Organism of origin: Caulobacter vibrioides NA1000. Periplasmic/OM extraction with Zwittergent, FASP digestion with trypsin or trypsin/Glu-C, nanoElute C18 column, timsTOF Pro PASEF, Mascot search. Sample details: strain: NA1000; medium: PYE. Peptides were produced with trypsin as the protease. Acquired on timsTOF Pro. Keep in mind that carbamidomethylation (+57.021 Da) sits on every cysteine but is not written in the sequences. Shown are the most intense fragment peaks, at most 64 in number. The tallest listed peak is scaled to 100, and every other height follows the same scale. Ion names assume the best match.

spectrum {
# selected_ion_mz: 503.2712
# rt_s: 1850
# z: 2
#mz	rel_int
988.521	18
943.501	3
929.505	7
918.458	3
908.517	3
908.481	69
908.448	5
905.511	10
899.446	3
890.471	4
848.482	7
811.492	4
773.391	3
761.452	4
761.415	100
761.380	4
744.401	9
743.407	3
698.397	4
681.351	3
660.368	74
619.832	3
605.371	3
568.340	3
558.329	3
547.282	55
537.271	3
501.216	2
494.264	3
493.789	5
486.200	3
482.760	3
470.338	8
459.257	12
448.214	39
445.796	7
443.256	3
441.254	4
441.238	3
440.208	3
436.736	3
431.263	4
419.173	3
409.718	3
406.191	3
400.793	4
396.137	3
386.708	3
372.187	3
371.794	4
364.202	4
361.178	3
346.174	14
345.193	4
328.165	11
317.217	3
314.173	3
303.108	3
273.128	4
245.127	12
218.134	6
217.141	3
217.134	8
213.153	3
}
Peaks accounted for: a2 217.134, b2 245.127, b3-H2O 328.165, b3 346.174, y3 361.178, a4 431.263, b4-H2O 441.254, y4 448.214, b4 459.257, p-H2O^2+ 494.264, y5 547.282, b5 558.329, y6 660.368, b7-H2O 698.397, y7-H2O 743.407, y7-NH3 744.401, y7 761.415, y8-H2O 890.471, y8 908.481
Assignment: PFTLVSADR (confidence 0.99)
Mods: none
Monoisotopic mass: 1004.5291 Da
Species: Caulobacter vibrioides
Neutral mass: 1004.528 Da
Residues the ladder does not order: A7-R9